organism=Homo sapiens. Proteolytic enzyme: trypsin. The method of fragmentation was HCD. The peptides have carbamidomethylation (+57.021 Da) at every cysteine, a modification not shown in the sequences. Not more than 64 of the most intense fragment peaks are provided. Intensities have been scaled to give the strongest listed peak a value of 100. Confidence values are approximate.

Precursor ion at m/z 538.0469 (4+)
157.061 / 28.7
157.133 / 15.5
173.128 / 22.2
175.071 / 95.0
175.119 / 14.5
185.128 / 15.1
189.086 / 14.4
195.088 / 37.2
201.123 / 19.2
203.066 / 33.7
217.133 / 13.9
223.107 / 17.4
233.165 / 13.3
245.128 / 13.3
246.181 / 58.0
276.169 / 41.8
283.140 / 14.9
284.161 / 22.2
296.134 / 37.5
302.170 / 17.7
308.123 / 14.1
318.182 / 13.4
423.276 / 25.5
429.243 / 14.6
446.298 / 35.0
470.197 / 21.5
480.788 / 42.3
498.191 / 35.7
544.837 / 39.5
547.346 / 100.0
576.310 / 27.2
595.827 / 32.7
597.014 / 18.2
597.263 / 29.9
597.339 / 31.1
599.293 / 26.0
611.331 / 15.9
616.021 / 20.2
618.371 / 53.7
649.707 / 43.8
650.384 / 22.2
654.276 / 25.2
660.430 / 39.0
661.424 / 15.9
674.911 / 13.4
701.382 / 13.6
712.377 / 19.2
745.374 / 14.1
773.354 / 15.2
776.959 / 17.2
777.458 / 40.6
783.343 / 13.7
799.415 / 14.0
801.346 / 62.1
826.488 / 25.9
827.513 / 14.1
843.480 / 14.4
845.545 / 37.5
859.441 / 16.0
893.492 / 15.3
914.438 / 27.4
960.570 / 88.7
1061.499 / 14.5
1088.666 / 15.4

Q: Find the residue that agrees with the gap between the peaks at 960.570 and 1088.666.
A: The difference is 128.096, which corresponds to lysine (K), residue mass 128.095.

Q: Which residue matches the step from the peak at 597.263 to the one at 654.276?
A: Observed difference: 57.013. Matching residue: glycine (G). Residue mass: 57.021.

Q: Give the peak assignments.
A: y2 246.181, y4 446.298, y5 547.346, y6 660.430, y8 845.545, y8++ 423.276, y9 960.570, y9++ 480.788, y10 1088.666, y10++ 544.837, y11++ 618.371, y12++ 674.911, y14++ 776.959, y15++ 826.488, y16+++ 597.014, y17+++ 616.021, y18+++ 649.707, b2 203.066, b5 498.191, b6 597.263, b7 654.276, b8 801.346, b9 914.438, b10 1061.499, b14++ 745.374, b8-H2O 783.343, a2 175.071, a5 470.197, a8 773.354, internal SI-CO 173.128, internal ST 189.086, internal GH 195.088, internal SI 201.123, internal FK 276.169, internal ITS-H2O 284.161, internal TGH 296.134, internal ITS 302.170, internal GFI 318.182, internal KN(deam)GK 429.243

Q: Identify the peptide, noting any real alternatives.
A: DSTGHVGFIFKN(deam)GKITSIVK (99%)

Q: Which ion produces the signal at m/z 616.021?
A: What appears at m/z 616.021 is y17+++, namely the last 17 residues (GHVGFIFKNGKITSIVK), charge 3+.

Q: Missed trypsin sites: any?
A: missed=2; after K11 and K14.